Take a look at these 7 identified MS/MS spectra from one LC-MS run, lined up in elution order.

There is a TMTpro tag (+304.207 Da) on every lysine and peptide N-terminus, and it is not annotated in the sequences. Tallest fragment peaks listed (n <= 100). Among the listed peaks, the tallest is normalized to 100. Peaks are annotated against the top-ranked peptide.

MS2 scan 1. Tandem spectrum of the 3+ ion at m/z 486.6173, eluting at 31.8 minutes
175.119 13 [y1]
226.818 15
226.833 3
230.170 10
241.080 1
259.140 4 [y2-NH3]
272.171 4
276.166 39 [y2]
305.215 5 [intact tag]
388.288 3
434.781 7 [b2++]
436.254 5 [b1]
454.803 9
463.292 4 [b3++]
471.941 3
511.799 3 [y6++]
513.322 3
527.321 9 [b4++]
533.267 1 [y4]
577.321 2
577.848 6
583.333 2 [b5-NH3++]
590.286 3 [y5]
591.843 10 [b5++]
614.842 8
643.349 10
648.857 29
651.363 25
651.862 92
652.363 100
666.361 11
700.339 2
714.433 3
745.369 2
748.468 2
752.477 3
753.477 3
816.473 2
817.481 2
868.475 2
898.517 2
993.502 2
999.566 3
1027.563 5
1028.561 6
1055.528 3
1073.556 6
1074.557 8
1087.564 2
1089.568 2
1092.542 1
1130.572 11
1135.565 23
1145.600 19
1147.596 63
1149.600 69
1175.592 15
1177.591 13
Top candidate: MKGQETR
Posterior probability: 90%
PTMs: only the fixed ones | Chemical formula: C49[13C]14H110N14[15N]4O18S | Share of listed intensity explained: 15% | Bond coverage: 6 of 6

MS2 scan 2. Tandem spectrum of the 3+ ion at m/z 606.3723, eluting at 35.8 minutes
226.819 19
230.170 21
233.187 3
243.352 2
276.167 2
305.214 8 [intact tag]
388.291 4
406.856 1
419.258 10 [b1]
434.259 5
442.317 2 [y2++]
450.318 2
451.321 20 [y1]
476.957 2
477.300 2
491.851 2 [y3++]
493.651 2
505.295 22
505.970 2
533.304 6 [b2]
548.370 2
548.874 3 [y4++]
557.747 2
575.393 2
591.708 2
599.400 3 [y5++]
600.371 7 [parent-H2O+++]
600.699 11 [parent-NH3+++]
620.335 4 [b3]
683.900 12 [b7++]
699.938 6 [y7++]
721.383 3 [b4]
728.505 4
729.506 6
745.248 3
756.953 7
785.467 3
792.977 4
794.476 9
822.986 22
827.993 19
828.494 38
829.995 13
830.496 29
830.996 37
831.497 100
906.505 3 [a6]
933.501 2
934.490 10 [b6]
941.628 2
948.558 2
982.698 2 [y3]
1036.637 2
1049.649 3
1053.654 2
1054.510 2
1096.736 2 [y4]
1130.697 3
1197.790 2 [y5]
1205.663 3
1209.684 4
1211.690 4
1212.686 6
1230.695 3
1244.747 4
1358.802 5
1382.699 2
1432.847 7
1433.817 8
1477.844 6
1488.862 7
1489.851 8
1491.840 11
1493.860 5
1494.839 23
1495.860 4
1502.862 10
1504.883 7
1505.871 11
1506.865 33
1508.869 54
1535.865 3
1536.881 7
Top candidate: NNSTNVKK
Posterior probability: 90%
PTMs: only the fixed ones | Chemical formula: C60[13C]21H140N16[15N]6O23 | Share of listed intensity explained: 15% | Bond coverage: 7 of 7

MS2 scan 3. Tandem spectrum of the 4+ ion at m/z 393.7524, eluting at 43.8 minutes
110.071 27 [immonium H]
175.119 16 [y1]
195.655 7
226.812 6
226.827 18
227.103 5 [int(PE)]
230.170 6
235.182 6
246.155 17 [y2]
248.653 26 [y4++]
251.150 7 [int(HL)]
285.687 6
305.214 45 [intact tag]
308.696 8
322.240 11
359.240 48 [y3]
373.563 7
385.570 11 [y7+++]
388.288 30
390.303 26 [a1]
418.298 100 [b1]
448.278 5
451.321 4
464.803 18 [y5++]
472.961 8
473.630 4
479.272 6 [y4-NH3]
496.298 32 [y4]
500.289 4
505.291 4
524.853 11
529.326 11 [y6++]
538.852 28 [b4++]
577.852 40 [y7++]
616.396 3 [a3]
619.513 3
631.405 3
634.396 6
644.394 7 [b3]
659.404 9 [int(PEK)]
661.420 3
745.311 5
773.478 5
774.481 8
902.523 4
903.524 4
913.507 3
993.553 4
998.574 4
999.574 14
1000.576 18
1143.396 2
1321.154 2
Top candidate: IPEKHLAR
Posterior probability: 99%
PTMs: only the fixed ones | Chemical formula: C59[13C]14H124N16[15N]4O17 | Share of listed intensity explained: 67% | Bond coverage: 7 of 7

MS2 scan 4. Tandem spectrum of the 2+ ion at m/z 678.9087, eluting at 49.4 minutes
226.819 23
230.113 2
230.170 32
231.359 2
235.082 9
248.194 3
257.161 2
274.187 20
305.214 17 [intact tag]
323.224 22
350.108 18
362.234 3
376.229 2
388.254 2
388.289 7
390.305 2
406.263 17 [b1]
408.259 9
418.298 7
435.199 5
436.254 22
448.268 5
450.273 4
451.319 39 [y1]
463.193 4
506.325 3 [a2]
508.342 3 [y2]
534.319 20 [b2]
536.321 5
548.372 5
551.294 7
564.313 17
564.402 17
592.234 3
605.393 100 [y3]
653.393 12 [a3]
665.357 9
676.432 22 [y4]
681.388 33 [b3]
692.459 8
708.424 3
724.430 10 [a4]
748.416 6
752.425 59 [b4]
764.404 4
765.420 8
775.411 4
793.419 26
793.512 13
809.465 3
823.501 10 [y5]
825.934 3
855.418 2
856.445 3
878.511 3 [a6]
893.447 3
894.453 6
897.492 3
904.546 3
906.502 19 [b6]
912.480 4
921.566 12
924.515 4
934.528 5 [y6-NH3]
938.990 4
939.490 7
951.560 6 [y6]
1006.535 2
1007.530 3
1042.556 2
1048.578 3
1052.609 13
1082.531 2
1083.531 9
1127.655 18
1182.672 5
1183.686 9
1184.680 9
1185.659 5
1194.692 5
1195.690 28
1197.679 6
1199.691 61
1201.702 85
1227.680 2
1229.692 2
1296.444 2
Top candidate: TQFAPGK
Posterior probability: 99%
PTMs: only the fixed ones | Chemical formula: C50[13C]14H103N11[15N]4O16 | Share of listed intensity explained: 36% | Bond coverage: 6 of 6

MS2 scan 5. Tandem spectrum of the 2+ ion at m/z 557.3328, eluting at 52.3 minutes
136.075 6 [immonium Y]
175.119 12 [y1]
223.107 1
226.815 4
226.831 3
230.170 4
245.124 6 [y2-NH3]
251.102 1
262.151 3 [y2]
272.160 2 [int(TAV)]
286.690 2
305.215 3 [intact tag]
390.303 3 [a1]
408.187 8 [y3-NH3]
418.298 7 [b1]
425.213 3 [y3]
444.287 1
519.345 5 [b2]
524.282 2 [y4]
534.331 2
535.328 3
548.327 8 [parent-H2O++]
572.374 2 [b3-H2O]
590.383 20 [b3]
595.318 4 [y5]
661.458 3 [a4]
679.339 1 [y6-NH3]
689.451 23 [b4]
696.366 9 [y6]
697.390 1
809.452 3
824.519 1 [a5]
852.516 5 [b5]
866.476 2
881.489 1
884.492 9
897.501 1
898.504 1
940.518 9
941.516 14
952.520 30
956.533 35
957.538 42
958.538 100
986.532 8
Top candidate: LTAVYSR
Posterior probability: 99%
PTMs: only the fixed ones | Chemical formula: C44[13C]7H85N11[15N]2O14 | Share of listed intensity explained: 33% | Bond coverage: 6 of 6

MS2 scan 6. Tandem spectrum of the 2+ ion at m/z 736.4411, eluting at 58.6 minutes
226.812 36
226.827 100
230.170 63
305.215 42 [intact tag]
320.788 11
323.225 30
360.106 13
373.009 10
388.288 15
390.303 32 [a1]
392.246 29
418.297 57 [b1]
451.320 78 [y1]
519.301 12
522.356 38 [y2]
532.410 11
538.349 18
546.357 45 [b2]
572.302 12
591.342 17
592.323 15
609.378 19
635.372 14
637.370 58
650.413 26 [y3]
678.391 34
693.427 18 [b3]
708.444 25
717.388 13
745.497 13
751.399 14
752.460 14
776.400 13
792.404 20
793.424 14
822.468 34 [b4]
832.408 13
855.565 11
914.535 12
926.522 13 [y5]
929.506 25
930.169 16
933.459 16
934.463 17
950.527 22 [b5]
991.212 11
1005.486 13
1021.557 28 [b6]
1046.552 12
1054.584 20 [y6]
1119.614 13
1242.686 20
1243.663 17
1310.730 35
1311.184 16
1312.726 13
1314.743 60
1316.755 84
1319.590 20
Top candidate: IQFEQAK
Posterior probability: 99%
PTMs: only the fixed ones | Chemical formula: C55[13C]14H112N12[15N]4O18 | Share of listed intensity explained: 30% | Bond coverage: 6 of 6

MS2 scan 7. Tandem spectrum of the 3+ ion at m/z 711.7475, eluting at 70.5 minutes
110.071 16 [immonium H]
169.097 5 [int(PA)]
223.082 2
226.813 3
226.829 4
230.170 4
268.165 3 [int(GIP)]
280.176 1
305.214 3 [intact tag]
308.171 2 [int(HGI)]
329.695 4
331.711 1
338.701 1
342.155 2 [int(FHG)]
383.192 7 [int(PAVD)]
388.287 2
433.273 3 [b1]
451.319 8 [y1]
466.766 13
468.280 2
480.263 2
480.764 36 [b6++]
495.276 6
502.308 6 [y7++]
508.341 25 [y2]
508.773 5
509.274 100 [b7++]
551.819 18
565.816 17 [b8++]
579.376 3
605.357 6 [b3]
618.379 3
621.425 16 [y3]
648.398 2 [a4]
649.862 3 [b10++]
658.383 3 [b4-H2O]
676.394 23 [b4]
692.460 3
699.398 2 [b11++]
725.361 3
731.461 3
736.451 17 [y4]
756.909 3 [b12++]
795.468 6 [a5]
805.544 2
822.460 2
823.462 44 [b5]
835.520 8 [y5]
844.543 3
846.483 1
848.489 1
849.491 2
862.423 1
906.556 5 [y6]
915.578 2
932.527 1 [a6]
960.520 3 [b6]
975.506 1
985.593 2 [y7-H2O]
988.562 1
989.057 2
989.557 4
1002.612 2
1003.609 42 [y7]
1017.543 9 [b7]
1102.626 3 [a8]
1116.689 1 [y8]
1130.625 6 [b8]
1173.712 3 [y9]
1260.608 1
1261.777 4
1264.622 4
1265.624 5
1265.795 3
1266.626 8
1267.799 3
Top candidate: QATAFHGIPAVDLGK
Posterior probability: 99%
PTMs: only the fixed ones | Chemical formula: C85[13C]14H159N21[15N]4O26 | Share of listed intensity explained: 77% | Bond coverage: 13 of 14
Likely interfering peptide: EALILAGK (2+), giving y3 579.38, b3 618.38, y4 692.46, b4 731.46, y5 805.54, b5 844.54, b6 915.58

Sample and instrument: The proteins underwent trypsin digestion. Instrument | Orbitrap Fusion Lumos.